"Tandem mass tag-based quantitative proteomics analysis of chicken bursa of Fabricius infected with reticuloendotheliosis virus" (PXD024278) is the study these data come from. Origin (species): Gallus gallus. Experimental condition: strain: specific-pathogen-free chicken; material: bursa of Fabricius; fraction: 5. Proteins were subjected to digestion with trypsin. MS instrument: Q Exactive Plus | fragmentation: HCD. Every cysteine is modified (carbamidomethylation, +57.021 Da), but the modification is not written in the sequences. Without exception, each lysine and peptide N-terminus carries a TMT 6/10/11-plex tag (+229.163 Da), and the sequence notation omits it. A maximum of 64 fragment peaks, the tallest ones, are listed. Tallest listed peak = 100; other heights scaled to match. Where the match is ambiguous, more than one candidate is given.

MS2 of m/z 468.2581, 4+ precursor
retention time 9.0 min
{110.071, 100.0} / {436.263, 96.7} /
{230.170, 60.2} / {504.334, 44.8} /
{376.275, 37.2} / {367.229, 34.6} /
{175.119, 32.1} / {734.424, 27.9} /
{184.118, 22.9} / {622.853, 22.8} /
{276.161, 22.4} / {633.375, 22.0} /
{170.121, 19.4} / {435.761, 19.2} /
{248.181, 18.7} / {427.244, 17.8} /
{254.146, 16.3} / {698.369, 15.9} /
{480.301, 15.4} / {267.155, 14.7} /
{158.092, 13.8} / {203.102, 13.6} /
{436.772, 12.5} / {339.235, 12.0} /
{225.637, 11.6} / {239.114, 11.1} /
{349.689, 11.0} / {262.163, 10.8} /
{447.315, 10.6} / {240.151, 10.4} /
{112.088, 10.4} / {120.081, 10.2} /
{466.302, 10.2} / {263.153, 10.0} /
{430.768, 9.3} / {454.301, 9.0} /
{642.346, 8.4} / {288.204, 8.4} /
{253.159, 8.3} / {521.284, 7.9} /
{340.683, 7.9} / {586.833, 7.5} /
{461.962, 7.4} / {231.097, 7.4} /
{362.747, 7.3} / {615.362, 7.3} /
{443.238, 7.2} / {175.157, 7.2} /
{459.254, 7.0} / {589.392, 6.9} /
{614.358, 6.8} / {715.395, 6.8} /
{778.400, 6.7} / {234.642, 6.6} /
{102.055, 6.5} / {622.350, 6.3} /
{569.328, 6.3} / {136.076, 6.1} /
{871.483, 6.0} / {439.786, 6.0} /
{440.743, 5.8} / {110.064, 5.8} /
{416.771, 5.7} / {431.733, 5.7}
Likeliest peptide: HTTELSTHTEGAK (99%)
Formula: C74[13C]8H134N20[15N]2O27; Mass error: +1.9 ppm; Intensity explained: 54%; Observed mass: 1869.003 Da; Order not shown by the fragments: L5-T7
Peak assignments:
110.07  H immonium
230.17  intact tag
504.33  y3
376.28  y1
367.23  b1
734.42  y5
184.12  b1²⁺
276.16  b3-H2O²⁺
633.38  y4
427.24  y6-H2O²⁺
698.37  b4
203.10  internal-TT
339.24  a1
225.64  b2-H2O²⁺
239.11  internal-TH
349.69  b4²⁺
447.32  y2
642.35  y10-H2O²⁺
521.28  y8-H2O²⁺
340.68  b4-H2O²⁺
586.83  y9²⁺
231.10  internal-TE
615.36  y4-H2O
234.64  b2²⁺
102.06  E immonium
569.33  b3
871.48  y6
440.74  b6-H2O²⁺